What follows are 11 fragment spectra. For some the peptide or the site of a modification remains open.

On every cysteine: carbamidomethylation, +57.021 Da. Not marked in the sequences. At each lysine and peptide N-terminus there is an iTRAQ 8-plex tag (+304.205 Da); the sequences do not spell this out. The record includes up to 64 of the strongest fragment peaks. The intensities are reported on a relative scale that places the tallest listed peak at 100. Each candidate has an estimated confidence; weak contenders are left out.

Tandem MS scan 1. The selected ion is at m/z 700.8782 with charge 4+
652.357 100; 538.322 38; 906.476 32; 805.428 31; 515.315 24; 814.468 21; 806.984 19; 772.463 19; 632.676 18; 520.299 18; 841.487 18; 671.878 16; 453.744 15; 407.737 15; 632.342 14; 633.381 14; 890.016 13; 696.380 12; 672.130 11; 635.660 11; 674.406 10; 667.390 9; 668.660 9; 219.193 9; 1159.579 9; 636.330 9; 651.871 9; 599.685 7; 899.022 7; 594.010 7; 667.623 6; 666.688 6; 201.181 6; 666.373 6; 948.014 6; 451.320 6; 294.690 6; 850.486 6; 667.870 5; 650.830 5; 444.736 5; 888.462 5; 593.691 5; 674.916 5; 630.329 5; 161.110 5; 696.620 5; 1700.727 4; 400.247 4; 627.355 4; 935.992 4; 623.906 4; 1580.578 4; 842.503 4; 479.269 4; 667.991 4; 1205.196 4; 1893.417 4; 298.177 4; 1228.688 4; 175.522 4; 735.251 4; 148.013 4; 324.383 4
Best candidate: SAGLGDTPSS(+79.97)PVTKPEHK
Estimated probability: 95%
Precursor mass error: -3.5 ppm | Order taken from the database: S1-G3, G5-D6, P8-S10, P11-V12, T13-K14, P15-E16
Assigned peaks:
  294.69 y_2^2
  407.74 y_4^2
  451.32 y_1
  515.32 y_8^3
  520.30 b_3
  632.34 y_11^3
  632.68 y_11^3 M+1
  633.38 b_4
  674.41 y_6^2
  696.38 precursor-18^4
  696.62 precursor-17^4
  772.46 y_8^2
  805.43 b_6
  806.98 y_9-98^2
  814.47 y_4
  850.49 y_10-98^2
  888.46 b_7-18
  899.02 y_11-98^2
  906.48 b_7
  948.01 y_11^2
  1159.58 b_10-98

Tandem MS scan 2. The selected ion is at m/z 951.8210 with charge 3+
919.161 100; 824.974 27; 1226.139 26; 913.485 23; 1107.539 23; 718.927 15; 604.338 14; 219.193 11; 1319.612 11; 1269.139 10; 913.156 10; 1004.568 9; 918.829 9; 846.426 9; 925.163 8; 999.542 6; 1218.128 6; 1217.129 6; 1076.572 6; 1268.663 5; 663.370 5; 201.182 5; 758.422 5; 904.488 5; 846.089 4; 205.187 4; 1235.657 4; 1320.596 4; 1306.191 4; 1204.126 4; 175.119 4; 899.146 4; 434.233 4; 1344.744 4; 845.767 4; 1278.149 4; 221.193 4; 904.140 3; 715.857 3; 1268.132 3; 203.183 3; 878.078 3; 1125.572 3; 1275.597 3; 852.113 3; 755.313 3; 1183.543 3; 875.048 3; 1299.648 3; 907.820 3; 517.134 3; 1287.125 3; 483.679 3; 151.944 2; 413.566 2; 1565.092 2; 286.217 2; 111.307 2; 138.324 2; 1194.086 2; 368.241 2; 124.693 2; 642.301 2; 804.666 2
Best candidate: SRDLVEKPDGYEAT(+79.97)GLTGTR
Estimated probability: 90%
Precursor mass error: -4.2 ppm | Order taken from the database: S1-D3, L4-E6, P8-D9, G10-E12, A13-T14, G15-L16, T17-T19
Assigned peaks:
  175.12 y_1
  434.23 y_4
  604.34 y_6
  663.37 b_3
  718.93 b_7^2
  758.42 y_8-98
  824.97 b_9^2
  919.16 precursor-98^3
  999.54 b_12^2
  1004.57 b_6
  1076.57 b_14-98^2
  1107.54 y_11-98
  1125.57 b_14^2
  1319.61 y_13-98

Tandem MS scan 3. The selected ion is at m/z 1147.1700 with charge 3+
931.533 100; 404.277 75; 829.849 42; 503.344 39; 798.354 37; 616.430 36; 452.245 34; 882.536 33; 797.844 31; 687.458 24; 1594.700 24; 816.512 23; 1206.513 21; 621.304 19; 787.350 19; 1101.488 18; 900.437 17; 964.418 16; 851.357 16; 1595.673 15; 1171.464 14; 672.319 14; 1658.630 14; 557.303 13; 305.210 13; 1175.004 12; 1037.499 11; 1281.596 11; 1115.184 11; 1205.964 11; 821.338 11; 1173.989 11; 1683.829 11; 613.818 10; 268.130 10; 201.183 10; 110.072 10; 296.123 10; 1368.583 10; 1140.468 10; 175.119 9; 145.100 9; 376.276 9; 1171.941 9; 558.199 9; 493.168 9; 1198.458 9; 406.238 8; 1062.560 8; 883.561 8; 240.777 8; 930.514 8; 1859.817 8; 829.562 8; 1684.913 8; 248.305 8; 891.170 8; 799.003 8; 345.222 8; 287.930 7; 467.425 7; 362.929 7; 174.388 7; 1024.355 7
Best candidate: VVLAEDPS(+79.97)EVENDPESEDHIDDEM(+15.99)LGR
Estimated probability: 90%
Precursor mass error: -2.4 ppm | Order taken from the database: P7-D13, P14-D18, E23-M24, L25-G26
Assigned peaks:
  110.07 immonium H
  175.12 y_1
  305.21 whole tag
  345.22 y_3
  404.28 b_1
  493.17 internal PS(+79.97)EV
  503.34 b_2
  557.30 y_5-64
  558.20 internal PESED
  616.43 b_3
  621.30 y_5
  687.46 b_4
  787.35 y_7-64
  797.84 y_14-64^2
  816.51 b_5
  821.34 y_14-17^2
  829.85 y_14^2
  851.36 y_7
  900.44 y_8-64
  931.53 b_6
  964.42 y_8
  1037.50 y_9-64
  1101.49 y_9
  1595.67 b_25-18^2
  1683.83 b_13-98

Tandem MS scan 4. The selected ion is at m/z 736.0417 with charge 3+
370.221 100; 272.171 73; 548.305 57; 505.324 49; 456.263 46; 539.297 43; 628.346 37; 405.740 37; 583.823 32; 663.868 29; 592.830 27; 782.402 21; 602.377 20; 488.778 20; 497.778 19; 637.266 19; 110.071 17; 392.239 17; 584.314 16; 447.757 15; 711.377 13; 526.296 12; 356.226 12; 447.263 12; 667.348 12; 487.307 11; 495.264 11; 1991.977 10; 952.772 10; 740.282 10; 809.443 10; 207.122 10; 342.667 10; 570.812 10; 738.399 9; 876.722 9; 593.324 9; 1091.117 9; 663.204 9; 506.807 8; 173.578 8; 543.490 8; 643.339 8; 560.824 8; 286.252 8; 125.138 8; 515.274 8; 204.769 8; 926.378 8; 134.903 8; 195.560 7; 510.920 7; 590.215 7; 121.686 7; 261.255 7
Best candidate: SLPHATTTAAAAATPTS(+79.97)PR
Estimated probability: 98%
Precursor mass error: -2.9 ppm | Order taken from the database: T7-A9, A12-T14, P15-S17, P18-R19
Assigned peaks:
  110.07 immonium H
  272.17 y_2
  370.22 b_4^2
  392.24 b_1
  405.74 b_5^2
  456.26 b_6^2
  497.78 b_7-18^2
  505.32 b_2
  548.31 b_8-18^2
  583.82 b_9-18^2
  592.83 b_9^2
  602.38 b_3
  628.35 b_10^2
  637.27 y_5
  663.87 b_11^2
  711.38 y_7-98

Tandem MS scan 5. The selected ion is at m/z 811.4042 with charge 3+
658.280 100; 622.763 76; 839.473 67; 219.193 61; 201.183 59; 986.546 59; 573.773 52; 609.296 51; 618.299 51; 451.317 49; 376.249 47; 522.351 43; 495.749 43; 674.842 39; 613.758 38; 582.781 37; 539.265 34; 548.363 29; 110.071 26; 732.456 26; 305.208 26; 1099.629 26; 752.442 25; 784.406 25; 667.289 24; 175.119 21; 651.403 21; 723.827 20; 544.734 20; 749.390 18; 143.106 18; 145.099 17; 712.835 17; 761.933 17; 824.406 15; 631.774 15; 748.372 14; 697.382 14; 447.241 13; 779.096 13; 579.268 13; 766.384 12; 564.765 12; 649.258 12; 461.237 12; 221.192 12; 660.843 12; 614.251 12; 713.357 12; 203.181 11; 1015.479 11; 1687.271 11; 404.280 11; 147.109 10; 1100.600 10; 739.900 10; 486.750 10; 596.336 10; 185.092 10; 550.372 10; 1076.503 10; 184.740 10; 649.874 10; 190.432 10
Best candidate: AYGTSHS(+79.97)SSALFSTEAK
Estimated probability: 95%
Precursor mass error: +1.1 ppm | Order taken from the database: Y2-G3
Assigned peaks:
  110.07 immonium H
  376.25 b_1
  451.32 y_1
  461.24 b_6^2
  495.75 b_7-98^2
  522.35 y_2
  539.27 b_8-98^2
  544.73 b_7^2
  582.78 b_9-98^2
  596.34 b_3
  618.30 b_10-98^2
  622.76 b_9-18^2
  631.77 b_9^2
  651.40 y_3
  658.28 b_10-18^2
  667.29 b_10^2
  674.84 b_11-98^2
  697.38 b_4
  723.83 b_11^2
  748.37 b_12-98^2
  752.44 y_4
  784.41 b_5
  839.47 y_5
  986.55 y_6
  1099.63 y_7

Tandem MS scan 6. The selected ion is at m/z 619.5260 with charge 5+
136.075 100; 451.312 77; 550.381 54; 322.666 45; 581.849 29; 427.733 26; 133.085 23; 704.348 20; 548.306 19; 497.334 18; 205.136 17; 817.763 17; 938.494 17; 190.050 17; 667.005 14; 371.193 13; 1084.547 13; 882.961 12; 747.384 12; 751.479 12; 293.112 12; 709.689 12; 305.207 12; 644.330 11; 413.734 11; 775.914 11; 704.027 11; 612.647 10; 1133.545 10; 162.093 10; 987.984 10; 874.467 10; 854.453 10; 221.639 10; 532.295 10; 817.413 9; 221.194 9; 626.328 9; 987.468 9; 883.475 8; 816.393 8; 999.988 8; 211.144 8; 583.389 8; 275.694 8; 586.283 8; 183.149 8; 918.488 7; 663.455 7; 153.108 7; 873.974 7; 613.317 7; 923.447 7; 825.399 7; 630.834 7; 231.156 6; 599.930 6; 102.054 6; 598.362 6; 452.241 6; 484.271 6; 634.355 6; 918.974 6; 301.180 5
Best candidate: HSDPLIQYASSATTSRRS(+79.97)PAPVVLR
Estimated probability: 35%
Could also be: HSDPLIQY(+79.97)ASSATTSRRSPAPVVLR (15%); HSDPLIQYASSATTS(+79.97)RRSPAPVVLR (10%); HSDPLIQYASS(+79.97)ATTSRRSPAPVVLR (10%); anything else (30%)
Same sequence; the site is what is uncertain.
Assigned peaks (first sequence):
  136.08 immonium Y
  221.64 b_1^2
  322.67 b_3^2
  371.19 b_4^2
  427.73 b_5^2
  484.27 b_6^2
  548.31 b_7^2
  583.39 y_5
  599.93 precursor-98^5
  612.65 y_17^3
  626.33 b_3-18
  644.33 b_3
  667.01 y_18^3
  709.69 y_19^3
  747.38 y_20^3
  751.48 y_7
  854.45 b_5
  882.96 y_16^2
  918.49 y_8
  923.45 b_15-18^2
  999.99 y_18^2

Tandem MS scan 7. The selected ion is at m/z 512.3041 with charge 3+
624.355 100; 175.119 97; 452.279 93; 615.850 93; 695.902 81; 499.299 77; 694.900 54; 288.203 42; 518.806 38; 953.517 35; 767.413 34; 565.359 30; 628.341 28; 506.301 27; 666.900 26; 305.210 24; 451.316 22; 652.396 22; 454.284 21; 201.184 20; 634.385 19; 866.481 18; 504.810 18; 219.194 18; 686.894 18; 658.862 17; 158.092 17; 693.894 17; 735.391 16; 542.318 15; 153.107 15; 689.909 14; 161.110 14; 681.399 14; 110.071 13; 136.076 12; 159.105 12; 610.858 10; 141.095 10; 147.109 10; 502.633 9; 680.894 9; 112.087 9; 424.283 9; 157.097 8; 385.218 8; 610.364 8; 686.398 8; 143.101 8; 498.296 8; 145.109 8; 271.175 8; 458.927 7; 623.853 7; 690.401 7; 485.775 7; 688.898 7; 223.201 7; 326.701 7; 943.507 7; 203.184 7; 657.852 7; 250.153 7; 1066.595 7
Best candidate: FISVREPNIR
Estimated probability: 99%
Precursor mass error: -1.9 ppm | Order taken from the database: V4-R5, P7-N8
Assigned peaks:
  112.09 immonium R-17
  158.09 y_1-17
  175.12 y_1
  250.15 y_4^2
  271.18 y_2-17
  288.20 y_2
  305.21 whole tag
  385.22 y_3-17
  424.28 a_1
  452.28 b_1
  454.28 b_5^2
  485.78 y_8^2
  499.30 y_4
  506.30 precursor-18^3
  518.81 b_6^2
  542.32 y_9^2
  565.36 b_2
  624.36 b_8^2
  628.34 y_5
  634.39 b_3-18
  652.40 b_3
  680.89 b_9^2
  681.40 b_9^2 M+1
  767.41 y_6-17
  866.48 y_7-17
  953.52 y_8-17
  1066.60 y_9-17

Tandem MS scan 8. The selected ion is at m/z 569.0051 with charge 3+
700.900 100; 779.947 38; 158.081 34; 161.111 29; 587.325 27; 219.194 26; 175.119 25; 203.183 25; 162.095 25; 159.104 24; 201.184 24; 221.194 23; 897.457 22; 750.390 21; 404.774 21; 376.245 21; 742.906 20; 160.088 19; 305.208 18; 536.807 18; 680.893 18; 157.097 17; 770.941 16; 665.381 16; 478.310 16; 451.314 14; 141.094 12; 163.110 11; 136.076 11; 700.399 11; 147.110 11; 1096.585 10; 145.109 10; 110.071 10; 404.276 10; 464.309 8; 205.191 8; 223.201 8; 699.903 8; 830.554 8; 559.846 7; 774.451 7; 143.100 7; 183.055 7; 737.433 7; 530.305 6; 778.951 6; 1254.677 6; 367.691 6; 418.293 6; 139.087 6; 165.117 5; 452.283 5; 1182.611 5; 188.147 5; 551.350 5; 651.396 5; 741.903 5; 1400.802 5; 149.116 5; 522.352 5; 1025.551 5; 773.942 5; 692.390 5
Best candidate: AKFYGGAGIGR
Estimated probability: 99%
Precursor mass error: +0.1 ppm | Order taken from the database: G6-G8
Assigned peaks:
  136.08 immonium Y
  175.12 y_1
  376.25 b_1
  404.77 b_2^2
  478.31 b_3^2
  530.31 y_6
  559.85 b_4^2
  587.33 y_7
  665.38 y_10^2
  680.89 b_8^2
  737.43 b_9^2
  750.39 y_8
  897.46 y_9

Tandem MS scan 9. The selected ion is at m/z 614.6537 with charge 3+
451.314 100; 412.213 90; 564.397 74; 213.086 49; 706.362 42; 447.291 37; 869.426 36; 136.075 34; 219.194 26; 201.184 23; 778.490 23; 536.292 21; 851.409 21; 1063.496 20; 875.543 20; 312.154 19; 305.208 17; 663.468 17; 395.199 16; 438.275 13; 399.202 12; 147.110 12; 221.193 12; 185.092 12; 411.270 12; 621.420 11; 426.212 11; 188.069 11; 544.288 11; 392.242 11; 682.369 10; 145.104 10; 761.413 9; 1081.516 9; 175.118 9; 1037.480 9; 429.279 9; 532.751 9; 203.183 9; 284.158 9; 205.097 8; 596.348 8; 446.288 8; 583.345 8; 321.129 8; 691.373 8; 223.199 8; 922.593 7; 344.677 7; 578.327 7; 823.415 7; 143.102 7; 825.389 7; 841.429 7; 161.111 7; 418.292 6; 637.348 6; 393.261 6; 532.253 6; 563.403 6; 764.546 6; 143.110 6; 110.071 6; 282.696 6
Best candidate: SSGTS(+79.97)YPDVLK
Estimated probability: 90%
Could also be: SSGT(+79.97)SYPDVLK (5%)
Same sequence; the site is what is uncertain.
Precursor mass error: -2.2 ppm | Order taken from the database: S2-G3, T4-Y6
Assigned peaks (first sequence):
  136.08 immonium Y
  305.21 whole tag
  312.15 internal PDV
  392.24 b_1
  438.28 y_5^2
  451.31 y_1
  536.29 b_3
  564.40 y_2
  663.47 y_3
  706.36 b_5-98
  778.49 y_4
  869.43 b_6-98
  875.54 y_5

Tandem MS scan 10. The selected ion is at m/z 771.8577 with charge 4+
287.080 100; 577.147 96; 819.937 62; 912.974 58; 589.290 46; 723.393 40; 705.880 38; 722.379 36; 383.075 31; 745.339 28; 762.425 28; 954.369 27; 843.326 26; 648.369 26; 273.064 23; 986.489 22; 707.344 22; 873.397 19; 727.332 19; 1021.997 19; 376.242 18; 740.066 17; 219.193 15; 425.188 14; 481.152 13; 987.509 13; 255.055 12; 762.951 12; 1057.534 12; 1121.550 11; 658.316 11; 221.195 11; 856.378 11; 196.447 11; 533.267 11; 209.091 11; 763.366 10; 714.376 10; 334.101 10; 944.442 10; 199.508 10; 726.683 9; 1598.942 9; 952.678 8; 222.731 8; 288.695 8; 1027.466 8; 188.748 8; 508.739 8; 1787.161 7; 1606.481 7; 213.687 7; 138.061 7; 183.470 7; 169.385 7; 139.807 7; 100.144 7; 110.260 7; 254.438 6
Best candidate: ASEDVGKDLDGEM(+15.99)AAQSS(+79.97)PETSR
Estimated probability: 95%
Precursor mass error: -6.4 ppm | Order taken from the database: S2-D4, V5-K7, G11-E12, S17-S18, P19-R23
Assigned peaks:
  376.24 b_1
  589.29 y_5
  648.37 b_7^2
  658.32 y_6-98
  705.88 b_8^2
  707.34 b_4
  745.34 y_7-98
  762.43 b_9^2
  819.94 b_10^2
  843.33 y_7
  873.40 y_8-98
  912.97 b_12^2
  944.44 y_9-98
  986.49 b_13^2
  1022.00 b_14^2
  1057.53 b_15^2
  1121.55 b_16^2

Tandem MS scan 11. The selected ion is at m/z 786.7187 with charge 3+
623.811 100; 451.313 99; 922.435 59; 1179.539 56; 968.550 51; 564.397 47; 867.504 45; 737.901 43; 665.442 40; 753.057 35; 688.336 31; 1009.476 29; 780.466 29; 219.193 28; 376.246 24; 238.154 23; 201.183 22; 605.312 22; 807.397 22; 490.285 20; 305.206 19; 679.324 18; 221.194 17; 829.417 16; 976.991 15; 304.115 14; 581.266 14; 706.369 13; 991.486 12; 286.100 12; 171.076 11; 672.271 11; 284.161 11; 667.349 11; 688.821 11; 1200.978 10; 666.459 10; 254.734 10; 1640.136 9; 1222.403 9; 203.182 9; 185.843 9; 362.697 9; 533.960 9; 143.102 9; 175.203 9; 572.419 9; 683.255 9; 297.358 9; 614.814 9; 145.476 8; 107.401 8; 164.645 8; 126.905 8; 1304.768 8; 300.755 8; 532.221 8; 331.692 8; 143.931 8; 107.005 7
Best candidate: ANDTTDSTS(+79.97)ITSDTIK
Estimated probability: 55%
Could also be: ANDTTDST(+79.97)SITSDTIK (40%); ANDTTDS(+79.97)TSITSDTIK (5%)
Same sequence; the site is what is uncertain.
Assigned peaks (first sequence):
  376.25 b_1
  451.31 y_1
  490.29 b_2
  564.40 y_2
  605.31 b_3
  665.44 y_3
  706.37 b_4
  780.47 y_4
  807.40 b_5
  867.50 y_5
  922.44 b_6
  968.55 y_6
  1009.48 b_7
  1179.54 b_9-98

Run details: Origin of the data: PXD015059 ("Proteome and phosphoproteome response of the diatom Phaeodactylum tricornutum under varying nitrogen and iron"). Source species: Phaeodactylum tricornutum. Peptides were produced with trypsin as the protease. The instrument used was LTQ Orbitrap Velos.